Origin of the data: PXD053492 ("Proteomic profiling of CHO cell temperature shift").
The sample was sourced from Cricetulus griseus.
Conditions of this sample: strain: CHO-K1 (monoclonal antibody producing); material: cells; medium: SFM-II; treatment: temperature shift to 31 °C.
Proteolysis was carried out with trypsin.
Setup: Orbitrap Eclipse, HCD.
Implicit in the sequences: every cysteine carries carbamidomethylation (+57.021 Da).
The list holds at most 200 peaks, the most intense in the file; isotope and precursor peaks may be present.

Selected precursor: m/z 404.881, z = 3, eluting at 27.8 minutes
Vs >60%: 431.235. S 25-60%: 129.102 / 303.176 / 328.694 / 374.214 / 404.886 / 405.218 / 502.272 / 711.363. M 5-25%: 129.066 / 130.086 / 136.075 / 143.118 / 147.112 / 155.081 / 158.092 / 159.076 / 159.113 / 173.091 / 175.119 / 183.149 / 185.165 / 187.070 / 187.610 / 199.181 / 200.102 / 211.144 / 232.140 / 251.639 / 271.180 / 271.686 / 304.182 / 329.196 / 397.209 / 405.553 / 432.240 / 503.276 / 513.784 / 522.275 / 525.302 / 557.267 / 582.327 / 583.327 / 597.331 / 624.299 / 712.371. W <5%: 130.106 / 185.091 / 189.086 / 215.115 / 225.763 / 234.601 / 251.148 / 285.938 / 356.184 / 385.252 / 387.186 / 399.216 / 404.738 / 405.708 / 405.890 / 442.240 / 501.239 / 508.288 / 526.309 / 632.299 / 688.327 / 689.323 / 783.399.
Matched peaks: {"175.119": "y1", "232.140": "y2", "303.176": "y3", "374.214": "y4", "187.610": "y4++", "431.235": "y5", "502.272": "y6", "251.639": "y6++", "513.784": "y11++", "187.070": "b2", "525.302": "b5", "582.327": "b6", "711.363": "b7", "356.184": "b7++", "158.092": "y1-NH3", "215.115": "y2-NH3", "159.076": "a2", "129.066": "int(AG)", "183.149": "int(PL-CO)", "200.102": "int(AGA)", "211.144": "int(PL)", "397.209": "int(PLGE)", "304.182": "y3 isotope", "432.240": "y5 isotope", "503.276": "y6 isotope", "526.309": "b5 isotope", "583.327": "b6 isotope", "712.371": "b7 isotope"}
First choice: DAKPLGEAGAAGR
Conf.: confident, 99%
Could also be: n/a
Formula: C50H85N17O18; Monoisotopic mass: 1211.6258 Da; Share of listed intensity explained: 57%; Bonds covered: 9 of 12; Measured neutral mass: 1211.621 Da